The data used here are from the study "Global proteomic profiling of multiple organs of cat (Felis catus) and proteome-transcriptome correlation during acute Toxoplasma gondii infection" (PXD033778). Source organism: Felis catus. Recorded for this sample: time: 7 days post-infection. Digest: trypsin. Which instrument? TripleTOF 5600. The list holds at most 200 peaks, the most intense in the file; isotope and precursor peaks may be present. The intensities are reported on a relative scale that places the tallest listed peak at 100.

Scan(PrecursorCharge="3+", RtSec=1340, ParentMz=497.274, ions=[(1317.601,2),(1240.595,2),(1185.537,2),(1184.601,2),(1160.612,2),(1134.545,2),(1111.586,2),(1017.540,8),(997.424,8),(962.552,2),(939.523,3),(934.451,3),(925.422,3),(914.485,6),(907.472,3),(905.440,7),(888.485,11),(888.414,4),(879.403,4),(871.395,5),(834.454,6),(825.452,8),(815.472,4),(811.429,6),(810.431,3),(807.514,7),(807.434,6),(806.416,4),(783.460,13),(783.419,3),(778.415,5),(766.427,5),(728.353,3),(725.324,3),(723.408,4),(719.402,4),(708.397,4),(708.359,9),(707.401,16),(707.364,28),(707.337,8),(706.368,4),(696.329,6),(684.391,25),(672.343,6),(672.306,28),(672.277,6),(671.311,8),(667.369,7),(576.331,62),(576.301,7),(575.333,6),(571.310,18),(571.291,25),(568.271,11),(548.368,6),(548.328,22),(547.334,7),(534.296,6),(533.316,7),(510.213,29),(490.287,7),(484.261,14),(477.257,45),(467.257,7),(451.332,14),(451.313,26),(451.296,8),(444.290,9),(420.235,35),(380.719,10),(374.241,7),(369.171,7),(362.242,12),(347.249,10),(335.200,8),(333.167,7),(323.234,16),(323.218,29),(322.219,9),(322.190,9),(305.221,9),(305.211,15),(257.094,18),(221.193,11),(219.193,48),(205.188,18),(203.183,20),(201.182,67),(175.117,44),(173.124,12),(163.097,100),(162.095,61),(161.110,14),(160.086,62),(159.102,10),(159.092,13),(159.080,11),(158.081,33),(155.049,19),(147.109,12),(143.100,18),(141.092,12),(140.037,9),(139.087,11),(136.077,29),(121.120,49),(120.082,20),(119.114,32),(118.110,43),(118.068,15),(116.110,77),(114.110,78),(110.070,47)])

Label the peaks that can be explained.
175.117 is y1 +R | 484.261 is y4 +ATH | 571.291 is y5 +S | 684.391 is y6 +L | 783.460 is y7 +V | 914.485 is y8 +M | 420.235 is b1 +[+304.2054]-D | 477.257 is b2 +G | 576.331 is b3 +V | 707.364 is b4 +M | 766.427 is y7-NH3 | 1160.612 is b9-H2O | 548.328 is a3 | 110.070 is immonium H | 305.211 is whole tag | 114.110 is reporter ion | 116.110 is reporter ion | 118.110 is reporter ion | 119.114 is reporter ion | 121.120 is reporter ion

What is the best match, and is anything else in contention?
[+304.2054]-DGVMVLSATHR (99%)

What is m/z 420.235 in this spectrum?
m/z 420.235 is b1: the first residue (D), charge 1+.